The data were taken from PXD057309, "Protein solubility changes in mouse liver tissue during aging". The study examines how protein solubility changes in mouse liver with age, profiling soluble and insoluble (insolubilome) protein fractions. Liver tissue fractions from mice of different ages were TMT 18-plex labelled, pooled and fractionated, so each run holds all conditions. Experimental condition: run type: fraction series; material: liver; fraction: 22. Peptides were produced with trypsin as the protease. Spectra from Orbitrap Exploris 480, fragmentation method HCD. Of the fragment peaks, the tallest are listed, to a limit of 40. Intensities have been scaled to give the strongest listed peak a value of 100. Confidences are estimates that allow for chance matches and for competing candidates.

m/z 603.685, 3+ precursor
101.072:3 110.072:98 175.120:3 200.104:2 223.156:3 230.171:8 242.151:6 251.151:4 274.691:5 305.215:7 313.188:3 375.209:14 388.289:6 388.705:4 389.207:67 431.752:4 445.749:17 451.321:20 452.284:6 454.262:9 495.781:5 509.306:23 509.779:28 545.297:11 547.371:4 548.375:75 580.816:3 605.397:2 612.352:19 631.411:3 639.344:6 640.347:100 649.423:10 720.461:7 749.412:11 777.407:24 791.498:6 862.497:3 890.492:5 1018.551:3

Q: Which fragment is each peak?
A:
ion	m/z
b3	640.347
Imm-H	110.072
y2	548.375
b4(2+)	389.207
b6(2+)	509.779
b4	777.407
b2	509.306
y1	451.321
a3	612.352
b5(2+)	445.749
b7(2+)	545.297
a4	749.412
y3	649.423
y4	720.461
cleaved tag	305.215
internal-LQ	242.151
b1	452.284
y5	791.498
y2(2+)	274.691
b5	890.492
internal-HL	251.151
internal-LQA	313.188
b8(2+)	580.816
a5	862.497
y3-H2O	631.411
internal-HL-CO	223.156
b6	1018.551
Imm-Q	101.072
internal-QA	200.104

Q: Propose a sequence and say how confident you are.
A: (tmtpro)-FGMHLQAATPK(tmtpro)
Reliability: almost certain, 99%

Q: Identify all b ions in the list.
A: b1, b2, b3, b4, b5, b6, b7 and b8.

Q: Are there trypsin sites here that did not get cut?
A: It has none.

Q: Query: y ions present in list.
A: y1, y2, y3, y4 and y5.